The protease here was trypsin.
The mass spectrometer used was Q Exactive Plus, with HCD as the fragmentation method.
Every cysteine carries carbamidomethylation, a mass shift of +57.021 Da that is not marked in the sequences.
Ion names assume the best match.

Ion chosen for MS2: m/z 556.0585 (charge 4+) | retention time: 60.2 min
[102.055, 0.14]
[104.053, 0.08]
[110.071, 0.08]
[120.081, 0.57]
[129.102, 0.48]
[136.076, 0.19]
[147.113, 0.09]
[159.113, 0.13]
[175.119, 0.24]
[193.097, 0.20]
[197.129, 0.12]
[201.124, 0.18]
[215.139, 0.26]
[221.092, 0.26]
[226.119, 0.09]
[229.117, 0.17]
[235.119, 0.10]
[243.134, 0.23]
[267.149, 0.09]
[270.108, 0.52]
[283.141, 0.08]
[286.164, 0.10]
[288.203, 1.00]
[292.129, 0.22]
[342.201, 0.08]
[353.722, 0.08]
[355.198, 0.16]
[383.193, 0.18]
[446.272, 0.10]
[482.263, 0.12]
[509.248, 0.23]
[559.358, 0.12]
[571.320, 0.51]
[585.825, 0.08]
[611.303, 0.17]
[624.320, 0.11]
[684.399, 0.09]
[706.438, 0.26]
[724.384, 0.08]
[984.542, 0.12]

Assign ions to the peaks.
175.119	y1 +R
288.203	y2 +I
571.320	y5 +PAD
286.164	y5++
684.399	y6 +I
984.542	y9 +GDK
585.825	y11++ +SV
243.134	b2 +EI
342.201	b3 +V
611.303	b6 +PGD
724.384	b7 +L
102.055	a1
215.139	a2
270.108	internal PGD
383.193	internal PGDL
482.263	internal PGDLV

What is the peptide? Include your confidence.
EIVPGDLVEVSVGDKIPADIR (prob. 99%)

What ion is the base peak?
m/z 288.203 is labelled y2, which refers to the last 2 residues (IR), charge 1+.